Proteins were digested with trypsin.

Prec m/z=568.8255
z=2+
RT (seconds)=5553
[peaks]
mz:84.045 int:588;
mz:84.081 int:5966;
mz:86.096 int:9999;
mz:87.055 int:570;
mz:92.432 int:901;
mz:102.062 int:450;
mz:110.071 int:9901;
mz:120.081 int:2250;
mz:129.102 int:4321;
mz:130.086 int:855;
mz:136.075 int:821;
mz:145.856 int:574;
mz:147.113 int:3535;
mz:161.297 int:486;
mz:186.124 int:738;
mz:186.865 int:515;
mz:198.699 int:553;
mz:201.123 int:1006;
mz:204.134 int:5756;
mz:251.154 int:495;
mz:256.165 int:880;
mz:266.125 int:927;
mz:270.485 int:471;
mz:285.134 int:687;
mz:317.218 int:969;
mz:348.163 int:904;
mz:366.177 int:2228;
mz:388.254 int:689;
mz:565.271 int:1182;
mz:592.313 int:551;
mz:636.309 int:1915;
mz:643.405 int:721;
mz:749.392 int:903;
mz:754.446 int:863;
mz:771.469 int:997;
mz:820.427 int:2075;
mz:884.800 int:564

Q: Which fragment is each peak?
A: [(147.113, "y1"), (204.134, "y2"), (317.218, "y3"), (388.254, "y4"), (643.405, "y7"), (771.469, "y8"), (366.177, "b3"), (565.271, "b5"), (636.309, "b6"), (749.392, "b7"), (820.427, "b8"), (129.102, "y1-H2O"), (130.086, "y1-NH3"), (186.124, "y2-H2O"), (754.446, "y8-NH3"), (348.163, "b3-H2O"), (201.123, "a2"), (256.165, "int. AAI"), (266.125, "int. HQ"), (84.045, "imm(Q-NH3)"), (84.081, "imm(K-NH3)"), (86.096, "imm(L/I)"), (110.071, "imm(H)")]

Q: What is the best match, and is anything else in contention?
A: DLHQAAIAIGK (confidence 99%)

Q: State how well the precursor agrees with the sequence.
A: The m/z calculates to 568.8248, so the error is +1.3 ppm.

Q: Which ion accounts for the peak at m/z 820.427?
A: m/z 820.427 is identified as b8, representing the first 8 residues (DLHQAAIA), charge 1+.